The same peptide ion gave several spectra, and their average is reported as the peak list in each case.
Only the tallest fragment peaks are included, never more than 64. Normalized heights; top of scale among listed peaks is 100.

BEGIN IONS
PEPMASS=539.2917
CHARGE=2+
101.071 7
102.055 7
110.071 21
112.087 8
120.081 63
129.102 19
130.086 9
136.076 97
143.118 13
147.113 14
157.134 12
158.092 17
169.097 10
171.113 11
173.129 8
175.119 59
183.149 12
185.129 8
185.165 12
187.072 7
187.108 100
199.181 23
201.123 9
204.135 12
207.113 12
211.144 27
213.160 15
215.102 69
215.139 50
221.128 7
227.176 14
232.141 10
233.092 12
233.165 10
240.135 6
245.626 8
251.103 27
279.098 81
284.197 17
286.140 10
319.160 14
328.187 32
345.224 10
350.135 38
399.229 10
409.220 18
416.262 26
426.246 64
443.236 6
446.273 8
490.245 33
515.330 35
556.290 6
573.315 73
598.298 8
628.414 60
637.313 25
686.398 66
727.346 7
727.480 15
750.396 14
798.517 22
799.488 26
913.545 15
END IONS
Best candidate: DVILFPAM(ox)R - 99%
Molecular formula: C49H80N12O13S | Theoretical neutral mass: 1076.5689 Da | Bond coverage: 5 of 8 | Order not shown by the fragments: D1-V2, P6-M8
Explained peaks:
112.087 → imm. R-NH3
120.081 → imm. F
158.092 → y1-NH3
175.119 → y1
187.108 → a2
215.102 → b2
245.626 → y4^2+
319.160 → y5^2+
328.187 → b3
426.246 → y4-CH4SO
490.245 → y4
573.315 → y5-CH4SO
637.313 → y5
686.398 → y6-CH4SO
750.396 → y6
799.488 → y7-CH4SO

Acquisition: The sample comes from Escherichia coli. Fragmentation was done with HCD.